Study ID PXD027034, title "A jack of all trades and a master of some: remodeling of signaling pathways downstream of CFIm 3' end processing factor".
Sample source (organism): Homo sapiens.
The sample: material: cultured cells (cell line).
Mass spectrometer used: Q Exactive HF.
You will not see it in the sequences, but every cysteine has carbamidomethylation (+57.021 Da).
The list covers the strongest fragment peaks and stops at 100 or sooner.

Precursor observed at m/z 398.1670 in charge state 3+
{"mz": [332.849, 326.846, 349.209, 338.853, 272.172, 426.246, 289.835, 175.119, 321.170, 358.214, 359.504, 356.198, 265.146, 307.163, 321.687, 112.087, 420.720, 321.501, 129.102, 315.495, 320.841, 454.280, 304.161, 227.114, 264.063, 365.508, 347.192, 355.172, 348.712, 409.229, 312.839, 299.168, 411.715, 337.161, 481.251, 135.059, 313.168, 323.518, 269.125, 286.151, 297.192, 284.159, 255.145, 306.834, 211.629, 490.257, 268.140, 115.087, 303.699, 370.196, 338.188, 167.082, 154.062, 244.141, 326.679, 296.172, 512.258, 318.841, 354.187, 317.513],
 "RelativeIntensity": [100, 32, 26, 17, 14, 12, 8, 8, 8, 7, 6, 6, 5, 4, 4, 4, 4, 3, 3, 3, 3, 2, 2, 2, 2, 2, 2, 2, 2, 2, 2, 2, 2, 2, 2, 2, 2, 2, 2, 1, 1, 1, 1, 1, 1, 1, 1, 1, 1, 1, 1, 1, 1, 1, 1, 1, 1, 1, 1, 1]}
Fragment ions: none
Sequence: no peptide assigned
Neutral mass: 1191.479 Da